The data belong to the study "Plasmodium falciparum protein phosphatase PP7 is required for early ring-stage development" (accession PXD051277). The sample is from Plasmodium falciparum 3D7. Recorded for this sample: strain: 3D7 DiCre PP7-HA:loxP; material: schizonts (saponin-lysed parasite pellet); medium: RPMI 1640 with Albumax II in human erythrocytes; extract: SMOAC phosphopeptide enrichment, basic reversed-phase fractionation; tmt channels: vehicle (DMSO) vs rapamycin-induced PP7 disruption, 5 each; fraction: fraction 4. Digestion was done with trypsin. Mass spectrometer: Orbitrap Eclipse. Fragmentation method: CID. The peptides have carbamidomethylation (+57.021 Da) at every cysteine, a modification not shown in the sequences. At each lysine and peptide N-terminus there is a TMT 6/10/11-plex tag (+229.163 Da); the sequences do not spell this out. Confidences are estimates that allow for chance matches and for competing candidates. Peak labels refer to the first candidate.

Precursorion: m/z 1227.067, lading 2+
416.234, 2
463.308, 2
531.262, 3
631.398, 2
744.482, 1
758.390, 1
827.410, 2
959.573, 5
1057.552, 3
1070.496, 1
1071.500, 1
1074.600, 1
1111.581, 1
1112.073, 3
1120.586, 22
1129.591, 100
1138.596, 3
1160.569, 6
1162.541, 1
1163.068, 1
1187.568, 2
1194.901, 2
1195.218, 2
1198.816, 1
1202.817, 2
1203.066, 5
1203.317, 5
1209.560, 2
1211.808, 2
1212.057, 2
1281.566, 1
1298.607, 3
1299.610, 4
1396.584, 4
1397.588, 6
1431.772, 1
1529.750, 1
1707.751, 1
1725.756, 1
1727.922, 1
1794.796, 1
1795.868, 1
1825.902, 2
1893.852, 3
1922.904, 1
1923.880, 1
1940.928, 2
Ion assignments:
| m/z | ion |
|---|---|
| 416.23 | b2 |
| 463.31 | y2 |
| 531.26 | b3 |
| 631.40 | y4-H3PO4 |
| 744.48 | y5-H3PO4 |
| 758.39 | b5 |
| 827.41 | b6-H3PO4 |
| 959.57 | y7-H3PO4 |
| 1057.55 | y7 |
| 1070.50 | b8-H3PO4 |
| 1071.50 | b8-H3PO4 isotope |
| 1074.60 | y8-H3PO4 |
| 1281.57 | b9 |
| 1298.61 | b10-H3PO4 |
| 1299.61 | b10-H3PO4 isotope |
| 1396.58 | b10 |
| 1397.59 | b10 isotope |
Possible peptides:
  ADDLNS[+79.9663]NELDNTLS[+79.9663]VSK (strong, 90%)
  ADDLNS[+79.9663]NELDNTLSVS[+79.9663]K (very weak, 5%)
Monoisotopic mass: 2452.1177 Da
Bond coverage: 6 of 16
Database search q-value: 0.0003
Protein's organism: Plasmodium falciparum